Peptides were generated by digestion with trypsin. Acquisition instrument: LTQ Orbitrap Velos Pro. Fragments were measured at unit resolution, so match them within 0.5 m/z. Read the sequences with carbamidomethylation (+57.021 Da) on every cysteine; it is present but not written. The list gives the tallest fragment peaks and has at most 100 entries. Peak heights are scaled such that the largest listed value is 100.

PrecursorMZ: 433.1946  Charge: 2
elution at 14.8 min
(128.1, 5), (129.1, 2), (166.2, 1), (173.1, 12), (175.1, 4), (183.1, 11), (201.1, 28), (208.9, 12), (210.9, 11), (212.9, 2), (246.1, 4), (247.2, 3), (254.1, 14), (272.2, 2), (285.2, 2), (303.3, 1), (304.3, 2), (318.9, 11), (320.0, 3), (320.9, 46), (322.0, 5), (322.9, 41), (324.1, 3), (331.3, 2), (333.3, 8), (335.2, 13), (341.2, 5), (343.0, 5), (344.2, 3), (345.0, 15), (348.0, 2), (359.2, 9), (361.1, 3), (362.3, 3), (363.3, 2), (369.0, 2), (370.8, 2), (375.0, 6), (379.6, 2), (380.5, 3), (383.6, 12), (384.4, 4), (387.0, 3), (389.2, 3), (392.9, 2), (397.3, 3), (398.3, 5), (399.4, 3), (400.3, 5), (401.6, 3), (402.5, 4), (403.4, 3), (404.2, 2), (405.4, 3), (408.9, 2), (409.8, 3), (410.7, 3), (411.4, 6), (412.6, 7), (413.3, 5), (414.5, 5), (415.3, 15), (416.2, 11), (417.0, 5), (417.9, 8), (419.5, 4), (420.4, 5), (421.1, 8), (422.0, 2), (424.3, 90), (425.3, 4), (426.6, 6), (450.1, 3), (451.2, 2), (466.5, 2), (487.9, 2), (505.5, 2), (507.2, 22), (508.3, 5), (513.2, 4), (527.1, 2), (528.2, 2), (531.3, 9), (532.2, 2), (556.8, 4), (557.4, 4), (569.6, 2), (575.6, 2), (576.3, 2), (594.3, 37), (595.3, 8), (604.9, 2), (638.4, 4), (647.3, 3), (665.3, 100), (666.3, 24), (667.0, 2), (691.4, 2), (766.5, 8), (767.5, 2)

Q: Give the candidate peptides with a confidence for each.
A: VTASGDCR
Confidence: firm

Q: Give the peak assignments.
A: {"y1": 175.1, "y2": 335.2, "y3": 450.1, "y4": 507.2, "y5": 594.3, "y6": 665.3, "y7++": 383.6, "b2": 201.1, "b3": 272.2, "b4": 359.2, "b6": 531.3, "b2-H2O": 183.1, "b3-H2O": 254.1, "b4-H2O": 341.2, "b6-H2O": 513.2, "a2": 173.1, "parent-H2O++": 424.3, "y4 M+1": 508.3, "b6 M+1": 532.2, "y5 M+1": 595.3, "y6 M+1": 666.3}

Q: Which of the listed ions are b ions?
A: b2, b3, b4 and b6.

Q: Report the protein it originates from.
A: ESX-3 secretion system protein EccE3 (eccE3, P9WJE5), residues 124 to 131.

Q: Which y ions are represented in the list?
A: y1, y2, y3, y4, y5, y6 and y7.